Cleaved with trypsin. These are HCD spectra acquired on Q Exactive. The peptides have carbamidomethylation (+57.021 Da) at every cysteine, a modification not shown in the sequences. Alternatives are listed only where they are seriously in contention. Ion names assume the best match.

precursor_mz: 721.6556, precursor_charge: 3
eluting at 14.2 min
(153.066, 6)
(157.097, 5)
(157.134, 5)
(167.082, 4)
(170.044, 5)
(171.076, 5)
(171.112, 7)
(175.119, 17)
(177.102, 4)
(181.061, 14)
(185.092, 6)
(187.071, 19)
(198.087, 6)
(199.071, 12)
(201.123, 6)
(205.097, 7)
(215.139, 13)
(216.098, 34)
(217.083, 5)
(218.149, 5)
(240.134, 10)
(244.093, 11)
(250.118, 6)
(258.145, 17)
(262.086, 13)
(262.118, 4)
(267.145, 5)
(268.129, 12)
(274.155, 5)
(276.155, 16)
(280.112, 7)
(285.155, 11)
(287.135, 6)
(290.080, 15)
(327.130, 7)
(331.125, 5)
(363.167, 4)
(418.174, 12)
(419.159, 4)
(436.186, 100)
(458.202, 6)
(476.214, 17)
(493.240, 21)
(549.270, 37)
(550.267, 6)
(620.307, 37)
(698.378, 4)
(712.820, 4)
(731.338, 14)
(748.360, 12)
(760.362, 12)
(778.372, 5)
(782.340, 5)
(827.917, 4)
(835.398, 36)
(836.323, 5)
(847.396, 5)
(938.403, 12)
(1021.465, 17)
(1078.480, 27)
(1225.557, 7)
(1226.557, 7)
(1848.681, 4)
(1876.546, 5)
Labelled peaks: 157.10 [int. PS-CO], 167.08 [int. PS-H2O], 177.10 [int. FG-CO], 185.09 [int. PS], 187.07 [int. GE], 198.09 [int. SQ-H2O], 199.07 [int. ES-H2O], 205.10 [int. FG], 216.10 [int. SQ], 217.08 [int. ES], 244.09 [int. GGE], 258.15 [y2-H2O], 262.09 [int. TC], 262.12 [int. FGG], 274.16 [b2-H2O], 276.16 [y2], 287.14 [b5-NH3^2+], 290.08 [int. CE], 331.13 [int. GGES], 418.17 [y3-H2O], 419.16 [y3-NH3], 436.19 [y3], 476.21 [b4-NH3], 493.24 [b4], 549.27 [y4], 620.31 [y5], 731.34 [y6-NH3], 748.36 [y6], 760.36 [b7-H2O], 778.37 [b7], 835.40 [y7], 938.40 [b8], 1021.47 [y9], 1078.48 [y10], 1225.56 [y11], 1226.56 [y11 iso1]
Proposed sequence: KYSNPSTCFGGESQAICEK
Confidence: high
Mods: only the fixed ones; Formula: C90H139N25O33S2; Calculated monoisotopic mass: 2161.9409 Da; Mass error: +1.9 ppm; Explained intensity: 75%; Bonds covered: 11 of 18; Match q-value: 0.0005; Neutral mass: 2161.945 Da; Order taken from the database: K1-N4, P5-T7, G11-E12, E18-K19